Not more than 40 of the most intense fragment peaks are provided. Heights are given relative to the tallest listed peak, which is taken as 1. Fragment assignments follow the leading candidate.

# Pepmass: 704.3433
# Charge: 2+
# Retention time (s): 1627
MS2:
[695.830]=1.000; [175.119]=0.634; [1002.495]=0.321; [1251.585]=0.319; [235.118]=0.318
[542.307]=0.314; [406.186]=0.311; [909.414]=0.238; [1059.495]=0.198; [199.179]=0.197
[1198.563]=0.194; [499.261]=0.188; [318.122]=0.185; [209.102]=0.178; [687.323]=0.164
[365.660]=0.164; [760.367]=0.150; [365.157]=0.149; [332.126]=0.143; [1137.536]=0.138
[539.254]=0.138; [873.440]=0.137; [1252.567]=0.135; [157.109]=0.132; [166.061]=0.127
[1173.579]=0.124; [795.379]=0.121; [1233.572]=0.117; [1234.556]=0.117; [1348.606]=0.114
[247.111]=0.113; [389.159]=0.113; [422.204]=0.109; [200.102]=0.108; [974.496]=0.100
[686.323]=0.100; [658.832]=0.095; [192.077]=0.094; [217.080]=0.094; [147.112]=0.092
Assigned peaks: 175.119 -> y1 +R, 406.186 -> y3 +AC[+57.0215], 795.379 -> y6 +FLE, 909.414 -> y7 +N, 1137.536 -> y9 +VE, 1251.585 -> y10 +N, 499.261 -> b4, 760.367 -> b6 +NF, 873.440 -> b7 +L, 1002.495 -> b8 +E, 1233.572 -> b10 +AC[+57.0215], 157.109 -> y1-H2O, 318.122 -> y2-NH3, 389.159 -> y3-NH3, 1234.556 -> y10-NH3, 974.496 -> a8, 695.830 -> prec-NH3^2
Shortlist:
1. RNVENFLEAC[+57.0215]R: 99%
Order not fixed by the main ion series: V3-E4, A9-C10

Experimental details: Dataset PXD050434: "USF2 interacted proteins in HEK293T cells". Species of origin: Homo sapiens. The sample: strain: HEK293T; material: cells; genotype: overexpression of GFP-USF2; treatment: GFP-Trap pull-down (bait GFP-USF2); extract: GFP-Trap eluate. Protease for the digest: trypsin. Fragment spectra were generated by HCD and measured on Orbitrap Exploris 240.